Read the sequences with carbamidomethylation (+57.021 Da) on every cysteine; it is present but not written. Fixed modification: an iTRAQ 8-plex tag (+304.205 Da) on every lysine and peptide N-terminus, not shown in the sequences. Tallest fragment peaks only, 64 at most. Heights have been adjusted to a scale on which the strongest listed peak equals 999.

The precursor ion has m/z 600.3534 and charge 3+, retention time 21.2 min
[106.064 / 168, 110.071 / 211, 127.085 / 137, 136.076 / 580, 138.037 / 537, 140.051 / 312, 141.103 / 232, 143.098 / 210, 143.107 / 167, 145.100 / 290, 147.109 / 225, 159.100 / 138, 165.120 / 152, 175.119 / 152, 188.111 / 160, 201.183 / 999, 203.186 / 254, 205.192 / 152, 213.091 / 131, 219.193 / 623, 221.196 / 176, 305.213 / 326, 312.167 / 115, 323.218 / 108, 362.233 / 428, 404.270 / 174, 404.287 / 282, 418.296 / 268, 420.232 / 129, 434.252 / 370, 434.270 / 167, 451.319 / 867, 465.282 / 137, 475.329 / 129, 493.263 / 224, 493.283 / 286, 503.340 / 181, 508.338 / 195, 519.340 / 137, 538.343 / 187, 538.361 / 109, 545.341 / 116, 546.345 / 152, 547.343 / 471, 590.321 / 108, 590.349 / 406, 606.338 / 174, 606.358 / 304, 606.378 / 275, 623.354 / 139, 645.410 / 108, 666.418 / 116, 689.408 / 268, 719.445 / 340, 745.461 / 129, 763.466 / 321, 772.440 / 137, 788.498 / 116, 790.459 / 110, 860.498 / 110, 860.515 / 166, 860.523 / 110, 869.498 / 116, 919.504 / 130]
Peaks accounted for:
y1: 451.319
immonium Y: 136.076
b1: 362.233
b4: 719.445
intact tag: 305.213
y5: 763.466
b3: 606.358
b2: 493.283
y2: 508.338
y6: 860.515
a2: 465.282
y5-18: 745.461
y4: 666.418
Best match: GMLLYGPPGTGK
Conf.: high, 99%
Order not fixed by the main ion series: Y5-G6, G9-T10

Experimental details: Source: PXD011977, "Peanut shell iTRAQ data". The sample was sourced from Arachis hypogaea. Sample details: run type: fraction series; material: shell; extract: high-pH reversed-phase peptide fraction; itraq channels: mixed treatment conditions. Proteins were proteolysed with trypsin. Note that the instrument was TripleTOF 5600.